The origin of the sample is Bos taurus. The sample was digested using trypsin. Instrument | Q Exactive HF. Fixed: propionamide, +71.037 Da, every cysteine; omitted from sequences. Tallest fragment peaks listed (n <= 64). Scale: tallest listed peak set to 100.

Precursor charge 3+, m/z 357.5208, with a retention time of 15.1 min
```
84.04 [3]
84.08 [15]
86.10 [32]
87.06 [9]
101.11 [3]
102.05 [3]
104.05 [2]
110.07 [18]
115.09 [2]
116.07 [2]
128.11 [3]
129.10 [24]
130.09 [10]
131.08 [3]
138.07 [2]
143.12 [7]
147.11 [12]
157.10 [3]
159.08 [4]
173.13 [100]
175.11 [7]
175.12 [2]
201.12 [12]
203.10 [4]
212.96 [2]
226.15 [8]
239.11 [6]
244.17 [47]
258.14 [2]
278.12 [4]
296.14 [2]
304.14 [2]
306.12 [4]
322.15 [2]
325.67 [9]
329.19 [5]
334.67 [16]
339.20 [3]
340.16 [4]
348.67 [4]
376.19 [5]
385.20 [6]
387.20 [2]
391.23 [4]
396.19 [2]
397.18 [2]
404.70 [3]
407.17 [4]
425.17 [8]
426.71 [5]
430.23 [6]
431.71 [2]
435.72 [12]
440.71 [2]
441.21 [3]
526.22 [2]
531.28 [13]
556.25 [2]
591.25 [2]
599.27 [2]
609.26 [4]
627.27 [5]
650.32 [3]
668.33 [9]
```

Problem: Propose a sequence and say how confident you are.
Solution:
1. SLTTHTGEPK | 0.99

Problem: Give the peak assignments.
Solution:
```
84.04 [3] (immonium E-H2O)
84.08 [15] (immonium K-NH3)
86.10 [32] (immonium L/I)
87.06 [9] (n/a)
101.11 [3] (immonium K)
102.05 [3] (immonium E)
104.05 [2] (n/a)
110.07 [18] (immonium H)
115.09 [2] (n/a)
116.07 [2] (n/a)
128.11 [3] (n/a)
129.10 [24] (y1-H2O)
130.09 [10] (y1-NH3)
131.08 [3] (internal TG-CO)
138.07 [2] (n/a)
143.12 [7] (n/a)
147.11 [12] (y1)
157.10 [3] (n/a)
159.08 [4] (internal TG)
173.13 [100] (a2)
175.11 [7] (n/a)
175.12 [2] (n/a)
201.12 [12] (b2)
203.10 [4] (internal TT)
212.96 [2] (n/a)
226.15 [8] (y2-H2O)
239.11 [6] (internal TH)
244.17 [47] (y2)
258.14 [2] (n/a)
278.12 [4] (internal HTG-H2O)
296.14 [2] (internal HTG)
304.14 [2] (n/a)
306.12 [4] (n/a)
322.15 [2] (internal TTH-H2O)
325.67 [9] (y6-H2O(2+))
329.19 [5] (n/a)
334.67 [16] (y6(2+))
339.20 [3] (n/a)
340.16 [4] (internal TTH)
348.67 [4] (n/a)
376.19 [5] (y7-H2O(2+))
385.20 [6] (y7(2+))
387.20 [2] (n/a)
391.23 [4] (n/a)
396.19 [2] (n/a)
397.18 [2] (internal THTG)
404.70 [3] (n/a)
407.17 [4] (n/a)
425.17 [8] (n/a)
426.71 [5] (y8-H2O(2+))
430.23 [6] (y4)
431.71 [2] (n/a)
435.72 [12] (y8(2+))
440.71 [2] (n/a)
441.21 [3] (internal TTHT)
526.22 [2] (n/a)
531.28 [13] (y5)
556.25 [2] (n/a)
591.25 [2] (n/a)
599.27 [2] (n/a)
609.26 [4] (n/a)
627.27 [5] (n/a)
650.32 [3] (y6-H2O)
668.33 [9] (y6)
```

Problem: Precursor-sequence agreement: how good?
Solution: The theoretical value, m/z 357.5207, yields a relative error of +0.2 ppm.